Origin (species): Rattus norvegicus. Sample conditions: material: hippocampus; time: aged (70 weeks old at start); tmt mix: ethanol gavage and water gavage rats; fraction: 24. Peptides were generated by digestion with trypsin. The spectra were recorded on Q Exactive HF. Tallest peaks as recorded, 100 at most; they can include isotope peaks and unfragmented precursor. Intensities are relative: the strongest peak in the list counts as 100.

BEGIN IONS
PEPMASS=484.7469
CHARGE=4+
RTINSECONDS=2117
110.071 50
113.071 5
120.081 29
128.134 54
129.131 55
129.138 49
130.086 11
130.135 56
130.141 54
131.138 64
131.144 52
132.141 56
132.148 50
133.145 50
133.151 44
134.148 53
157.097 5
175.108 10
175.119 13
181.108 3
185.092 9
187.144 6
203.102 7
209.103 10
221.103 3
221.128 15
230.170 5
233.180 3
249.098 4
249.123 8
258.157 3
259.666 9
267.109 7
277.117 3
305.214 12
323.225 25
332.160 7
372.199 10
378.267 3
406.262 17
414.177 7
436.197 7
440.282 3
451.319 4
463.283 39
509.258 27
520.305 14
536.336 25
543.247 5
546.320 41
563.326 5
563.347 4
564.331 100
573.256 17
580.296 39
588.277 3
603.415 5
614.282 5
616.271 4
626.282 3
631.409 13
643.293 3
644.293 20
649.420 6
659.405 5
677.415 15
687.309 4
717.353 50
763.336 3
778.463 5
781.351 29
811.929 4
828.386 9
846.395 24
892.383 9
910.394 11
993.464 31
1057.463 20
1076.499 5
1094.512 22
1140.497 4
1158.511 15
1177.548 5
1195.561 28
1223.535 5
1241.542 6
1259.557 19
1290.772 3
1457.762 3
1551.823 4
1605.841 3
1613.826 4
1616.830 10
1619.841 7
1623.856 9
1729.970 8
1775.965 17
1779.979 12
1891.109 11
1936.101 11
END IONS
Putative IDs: {"[TMTpro]-TGTITTFEHAHNM[Oxidation]R": 0.99}
PTMs: a TMTpro tag on the N-terminus and oxidation on M13
Mass error: -0.4 ppm
Matched intensity: 84%
Peak labels:
Imm-H: 110.071
Imm-F: 120.081
tag reporter: 128.134
tag reporter: 129.131
tag reporter: 129.138
tag reporter: 130.135
tag reporter: 130.141
tag reporter: 131.138
tag reporter: 131.144
tag reporter: 132.141
tag reporter: 132.148
tag reporter: 133.145
tag reporter: 133.151
tag reporter: 134.148
int(TT-CO): 175.108
y(1): 175.119
int(HA-CO): 181.108
int(TT-H2O): 185.092
int(TT): 203.102
int(HA): 209.103
int(TF-CO): 221.128
int(EH-H2O): 249.098
int(TF): 249.123
y(2)-CH4SO: 258.157
int(EH): 267.109
int(FE): 277.117
cleaved tag: 305.214
y(3)-CH4SO: 372.199
a(1): 378.267
b(1): 406.262
int(FEH): 414.177
y(3): 436.197
b(2): 463.283
y(4)-CH4SO: 509.258
a(3): 536.336
b(3)-H2O: 546.320
b(3): 564.331
y(4): 573.256
y(5)-CH4SO: 580.296
y(5): 644.293
a(4): 649.420
b(4)-H2O: 659.405
b(4): 677.415
y(6)-CH4SO: 717.353
b(5): 778.463
y(6): 781.351
y(7)-CH4SO: 846.395
y(7)-H2O: 892.383
y(7): 910.394
y(8)-CH4SO: 993.464
y(8): 1057.463
y(9)-CH4SO: 1094.512
y(9)-H2O: 1140.497
y(9): 1158.511
y(10)-CH4SO: 1195.561
y(10)-H2O: 1241.542
y(10): 1259.557